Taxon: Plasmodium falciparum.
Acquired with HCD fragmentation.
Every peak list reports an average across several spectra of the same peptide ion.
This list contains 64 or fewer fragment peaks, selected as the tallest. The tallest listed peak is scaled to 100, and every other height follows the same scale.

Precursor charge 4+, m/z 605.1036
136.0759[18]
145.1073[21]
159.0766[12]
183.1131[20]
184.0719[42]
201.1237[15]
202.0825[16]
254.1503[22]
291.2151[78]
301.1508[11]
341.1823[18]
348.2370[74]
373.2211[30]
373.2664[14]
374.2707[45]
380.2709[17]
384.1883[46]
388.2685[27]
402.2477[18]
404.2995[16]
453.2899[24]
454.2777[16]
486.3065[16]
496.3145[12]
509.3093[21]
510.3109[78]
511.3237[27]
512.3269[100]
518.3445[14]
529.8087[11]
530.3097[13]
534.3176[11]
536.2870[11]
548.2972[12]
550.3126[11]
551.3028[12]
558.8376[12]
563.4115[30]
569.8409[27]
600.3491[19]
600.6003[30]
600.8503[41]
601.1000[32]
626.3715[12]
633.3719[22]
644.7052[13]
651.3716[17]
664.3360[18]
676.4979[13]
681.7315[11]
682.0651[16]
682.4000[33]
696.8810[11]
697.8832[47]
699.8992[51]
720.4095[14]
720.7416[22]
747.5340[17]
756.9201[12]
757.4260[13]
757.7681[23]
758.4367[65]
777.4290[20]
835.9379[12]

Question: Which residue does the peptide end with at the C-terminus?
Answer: Lysine, symbol K.

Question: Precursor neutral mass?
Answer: It is 2416.385 Da, since (m/z − 1.00728) × 4 gives that value.

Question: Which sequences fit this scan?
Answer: [+144.1021]-IDLFK[+144.1021]NPYDFEAIK[+144.1021]K[+144.1021] (firm)

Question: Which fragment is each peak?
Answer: 512.3269 = y(6)++ | 291.2151 = y(1) | 510.3109 = b(6)++ | 699.8992 = y(9)++ | 697.8832 = b(9)++ | 374.2707 = y(4)++ | 600.8503 = precursor-NH3++++ | 682.4000 = y(13)+++ | 601.1000 = precursor-NH3++++ 13C | 563.4115 = y(2) | 373.2211 = b(2) | 600.6003 = precursor-H2O++++ | 569.8409 = y(7)++ | 453.2899 = b(5)++ | 633.3719 = b(4) | 720.7416 = y(14)+++ | 145.1073 = intact tag | 136.0759 = immonium Y | 747.5340 = y(4) | 651.3716 = y(8)++ | 486.3065 = b(3) | 644.7052 = y(12)+++ | 757.4260 = y(10)++ 13C | 676.4979 = y(3) | 835.9379 = b(11)++ | 756.9201 = y(10)++ | 558.8376 = b(7)++ | 534.3176 = FK[+144.1021]N internal

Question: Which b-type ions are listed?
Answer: b2, b3, b4, b5, b6, b7, b9 and b11.